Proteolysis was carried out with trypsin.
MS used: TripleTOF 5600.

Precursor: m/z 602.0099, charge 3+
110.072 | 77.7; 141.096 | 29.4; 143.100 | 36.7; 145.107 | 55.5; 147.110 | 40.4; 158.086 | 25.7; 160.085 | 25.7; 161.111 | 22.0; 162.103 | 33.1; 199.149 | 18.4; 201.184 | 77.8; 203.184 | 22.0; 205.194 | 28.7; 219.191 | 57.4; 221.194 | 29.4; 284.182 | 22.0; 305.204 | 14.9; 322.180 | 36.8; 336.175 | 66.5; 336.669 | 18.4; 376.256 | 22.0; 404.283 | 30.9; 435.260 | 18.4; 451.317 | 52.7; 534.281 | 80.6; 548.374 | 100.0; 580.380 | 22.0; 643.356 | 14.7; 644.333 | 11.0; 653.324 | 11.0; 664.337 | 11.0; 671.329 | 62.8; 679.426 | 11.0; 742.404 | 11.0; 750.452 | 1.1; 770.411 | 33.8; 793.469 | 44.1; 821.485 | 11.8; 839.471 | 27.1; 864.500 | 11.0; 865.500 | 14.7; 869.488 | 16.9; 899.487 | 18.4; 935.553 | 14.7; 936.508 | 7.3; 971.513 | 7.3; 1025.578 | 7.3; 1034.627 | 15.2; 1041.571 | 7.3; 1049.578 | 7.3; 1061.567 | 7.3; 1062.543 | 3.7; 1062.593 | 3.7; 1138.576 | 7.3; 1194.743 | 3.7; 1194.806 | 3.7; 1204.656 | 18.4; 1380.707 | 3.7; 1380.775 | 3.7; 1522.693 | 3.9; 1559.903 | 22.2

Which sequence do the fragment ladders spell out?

The precursor ion (m/z 602.0099, charge 3+) has a neutral mass of 1803.008 Da.

The y-ion series, read from the C-terminus, with a start of 19.018 (water plus a proton):
y1 451.317: +432.299 = K(+304.21)
y3 679.426: +228.109 = a gap that may be D + L/I, or E + V, or M + P (this step gives no order)
y? 793.469: +114.043 = a mass that would fit N, or G + G
y? 864.500: +71.031 = A
y? 935.553: +71.053 = A
y? 1034.627: +99.074 = V
Subtract the last y ion from the whole peptide (MH+): 769.39 = a gap (residues unknown)

b ladder from the N-terminus, baseline proton = 1.007:
b2 534.281: +533.274 = a gap that may be D + N, after taking off the terminal +304.21 (this step gives no order)
b3 671.329: +137.048 = H
b4 770.411: +99.082 = V
b5 869.488: +99.077 = V

The steps fix (533.274 Da)HVVAA(114.043 Da)(228.109 Da)K[iTRAQ8plex], where a mass stands for residues that they leave open.

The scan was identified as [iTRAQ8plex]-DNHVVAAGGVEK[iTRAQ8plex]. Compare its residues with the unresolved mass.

Gap 533.274 -> [iTRAQ8plex]-DN (533.275)
Gap 114.043 -> GG (114.043)
Gap 228.109 -> VE (228.111)
Peptide mass: 1803.010 Da (calculated).

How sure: almost certain, 99%
Peaks accounted for:
534.281: b2
110.072: imm. H
336.175: b3^2
671.329: b3
451.317: y1
793.469: y5
770.411: b4
869.488: b5
1034.627: y8
643.356: a3
935.553: y7
653.324: b3-H2O
679.426: y3
864.500: y6